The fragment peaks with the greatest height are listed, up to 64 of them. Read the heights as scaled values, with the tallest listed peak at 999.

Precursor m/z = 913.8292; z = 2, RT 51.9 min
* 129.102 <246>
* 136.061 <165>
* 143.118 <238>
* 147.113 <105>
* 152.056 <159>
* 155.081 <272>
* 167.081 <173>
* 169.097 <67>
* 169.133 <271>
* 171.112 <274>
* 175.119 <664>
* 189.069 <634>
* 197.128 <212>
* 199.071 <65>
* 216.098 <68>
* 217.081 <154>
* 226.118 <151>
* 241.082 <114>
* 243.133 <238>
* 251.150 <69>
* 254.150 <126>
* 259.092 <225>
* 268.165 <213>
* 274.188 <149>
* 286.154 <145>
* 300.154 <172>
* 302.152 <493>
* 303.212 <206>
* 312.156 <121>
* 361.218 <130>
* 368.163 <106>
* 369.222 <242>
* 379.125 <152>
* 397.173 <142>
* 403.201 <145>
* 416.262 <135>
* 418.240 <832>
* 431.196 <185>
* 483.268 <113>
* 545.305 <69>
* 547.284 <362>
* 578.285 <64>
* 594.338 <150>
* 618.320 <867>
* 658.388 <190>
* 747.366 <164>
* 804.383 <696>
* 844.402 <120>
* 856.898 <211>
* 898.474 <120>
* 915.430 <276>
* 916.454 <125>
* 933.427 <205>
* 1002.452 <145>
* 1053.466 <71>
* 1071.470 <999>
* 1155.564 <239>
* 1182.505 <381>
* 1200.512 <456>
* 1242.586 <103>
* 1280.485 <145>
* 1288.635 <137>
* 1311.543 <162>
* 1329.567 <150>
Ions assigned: 175.119 y1, 274.188 y2, 361.218 y3, 418.240 y4, 547.284 y5, 618.320 y6, 747.366 y7, 804.383 y8, 933.427 y9, 189.069 b2, 302.152 b3, 431.196 b4, 1002.452 y10-H3PO4, 403.201 a4, 300.154 GLE internal
Best candidate: MGLEES[Phospho]S[Phospho]EGEAEGSVR, probability 99%
Modified residues: phosphorylation on S6 and phosphorylation on S7 | Molecular formula: C65H109N19O36P2S | Explained intensity: 39% | Bonds covered: 12 of 15 | Source protein: HIRA-interacting protein 3 (Hirip3, Q8BLH7)

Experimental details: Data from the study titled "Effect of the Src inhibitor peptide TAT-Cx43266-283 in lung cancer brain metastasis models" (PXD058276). Origin (species): Mus musculus. Sample conditions: extract: phosphopeptides (titanium dioxide enrichment). Enzyme: trypsin. The instrument used was Q Exactive.